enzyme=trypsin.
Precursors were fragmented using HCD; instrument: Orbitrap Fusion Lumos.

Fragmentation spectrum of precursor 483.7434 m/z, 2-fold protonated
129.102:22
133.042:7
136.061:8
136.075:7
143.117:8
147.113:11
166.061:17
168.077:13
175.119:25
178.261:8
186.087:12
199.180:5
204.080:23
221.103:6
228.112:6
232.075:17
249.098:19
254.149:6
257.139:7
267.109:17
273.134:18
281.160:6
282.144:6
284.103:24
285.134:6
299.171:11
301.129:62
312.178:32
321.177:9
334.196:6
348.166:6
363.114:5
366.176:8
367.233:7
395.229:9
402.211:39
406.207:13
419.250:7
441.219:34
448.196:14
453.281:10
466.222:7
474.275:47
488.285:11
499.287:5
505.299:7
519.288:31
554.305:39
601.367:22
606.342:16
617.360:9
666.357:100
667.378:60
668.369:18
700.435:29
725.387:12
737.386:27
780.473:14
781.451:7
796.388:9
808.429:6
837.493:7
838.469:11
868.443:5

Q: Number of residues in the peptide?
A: 8 residues.

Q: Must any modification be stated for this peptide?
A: Negative.

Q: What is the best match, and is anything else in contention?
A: YHFIGSSR
Match confidence: confident, 99%

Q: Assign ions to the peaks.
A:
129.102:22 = ?
133.042:7 = ?
136.061:8 = ?
136.075:7 = imm. Y
143.117:8 = ?
147.113:11 = ?
166.061:17 = ?
168.077:13 = ?
175.119:25 = y1
178.261:8 = ?
186.087:12 = ?
199.180:5 = ?
204.080:23 = ?
221.103:6 = ?
228.112:6 = ?
232.075:17 = ?
249.098:19 = ?
254.149:6 = ?
257.139:7 = ?
267.109:17 = ?
273.134:18 = a2
281.160:6 = ?
282.144:6 = ?
284.103:24 = ?
285.134:6 = ?
299.171:11 = ?
301.129:62 = b2
312.178:32 = ?
321.177:9 = ?
334.196:6 = ?
348.166:6 = ?
363.114:5 = ?
366.176:8 = ?
367.233:7 = ?
395.229:9 = ?
402.211:39 = y7 2+
406.207:13 = y4
419.250:7 = ?
441.219:34 = ?
448.196:14 = b3
453.281:10 = ?
466.222:7 = ?
474.275:47 = ?
488.285:11 = ?
499.287:5 = ?
505.299:7 = ?
519.288:31 = y5
554.305:39 = ?
601.367:22 = ?
606.342:16 = ?
617.360:9 = ?
666.357:100 = y6
667.378:60 = ?
668.369:18 = ?
700.435:29 = ?
725.387:12 = ?
737.386:27 = ?
780.473:14 = ?
781.451:7 = ?
796.388:9 = ?
808.429:6 = ?
837.493:7 = ?
838.469:11 = ?
868.443:5 = ?
Likely also present: C[Carbamidomethyl]AMTALSSK, 2+, precursor 484.73. Ions: 147.113 = y1; 232.075 = b2; 321.177 = y3; 363.114 = b3; 505.299 = y5; 606.342 = y6; 737.386 = y7